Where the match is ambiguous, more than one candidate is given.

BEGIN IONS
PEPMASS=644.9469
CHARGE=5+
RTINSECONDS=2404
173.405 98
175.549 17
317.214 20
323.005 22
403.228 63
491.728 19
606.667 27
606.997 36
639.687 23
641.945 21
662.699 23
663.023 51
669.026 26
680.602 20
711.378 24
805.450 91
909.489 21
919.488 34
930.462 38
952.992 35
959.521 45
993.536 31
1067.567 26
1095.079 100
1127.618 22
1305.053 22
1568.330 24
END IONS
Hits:
- WVDWHVVHQLGHPILVSAGGINPDIYAVK | 90%
Elemental formula: C152H226N40O38; Bonds covered: 7 of 28; Source protein: Putative lipoprotein YerB (yerB, A0A0D8FX20); Protein positions: 150-178; Taxon: Ferrimicrobium acidiphilum
Fragment matches: y(3) at 317.214; y(7) at 805.450; y(7)²⁺ at 403.228; y(8) at 919.488; b(15)²⁺ at 909.489; b(15)³⁺ at 606.667; b(16)³⁺ at 639.687; b(19)³⁺ at 711.378; b(20)²⁺ at 1095.079; b(17)-H2O²⁺ at 993.536; b(15)³⁺ M+1 at 606.997

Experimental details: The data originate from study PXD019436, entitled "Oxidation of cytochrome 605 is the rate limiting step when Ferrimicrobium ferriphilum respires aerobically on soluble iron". Organism(s): Ferrimicrobium acidiphilum DSM 19497. Experimental condition: strain: DSM 19497; material: cells. The protein sample was treated with trypsin for digestion. Run on Orbitrap Fusion, fragmented with HCD.